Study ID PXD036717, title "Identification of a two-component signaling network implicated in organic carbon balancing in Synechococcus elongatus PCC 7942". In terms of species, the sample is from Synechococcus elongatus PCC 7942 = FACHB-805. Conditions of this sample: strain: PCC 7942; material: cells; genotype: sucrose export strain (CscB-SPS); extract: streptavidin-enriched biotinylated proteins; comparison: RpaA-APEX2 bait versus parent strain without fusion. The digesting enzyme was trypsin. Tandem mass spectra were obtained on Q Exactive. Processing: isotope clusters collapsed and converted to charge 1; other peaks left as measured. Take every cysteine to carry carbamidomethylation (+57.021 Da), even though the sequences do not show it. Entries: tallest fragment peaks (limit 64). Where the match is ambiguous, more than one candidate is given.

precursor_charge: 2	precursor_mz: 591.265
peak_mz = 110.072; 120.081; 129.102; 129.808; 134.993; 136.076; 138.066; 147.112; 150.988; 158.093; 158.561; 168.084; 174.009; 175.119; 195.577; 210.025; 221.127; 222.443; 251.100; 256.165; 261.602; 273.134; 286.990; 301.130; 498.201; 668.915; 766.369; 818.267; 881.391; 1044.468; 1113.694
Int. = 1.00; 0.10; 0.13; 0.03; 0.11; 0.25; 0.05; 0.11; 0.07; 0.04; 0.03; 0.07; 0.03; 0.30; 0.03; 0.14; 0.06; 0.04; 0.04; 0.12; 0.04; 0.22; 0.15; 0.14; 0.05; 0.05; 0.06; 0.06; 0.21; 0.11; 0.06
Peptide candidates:
1) HYDAYEIDR, probability 99%
Modifications: none
Molecular formula: C52H72N14O18
Calculated monoisotopic mass: 1180.5149 Da
Intensity explained: 60%
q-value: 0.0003
Protein match: DEAD/DEAH box helicase-like (Synpcc7942_1065, Q31PC4)
Protein positions: 766-774
Residues whose order the peaks leave open: A4-D8
Matched peaks: H immonium 110.072, y1 175.119, Y immonium 136.076, a2 273.134, y7 881.391, b2 301.130, y8 1044.468, y6 766.369, y1-NH3 158.093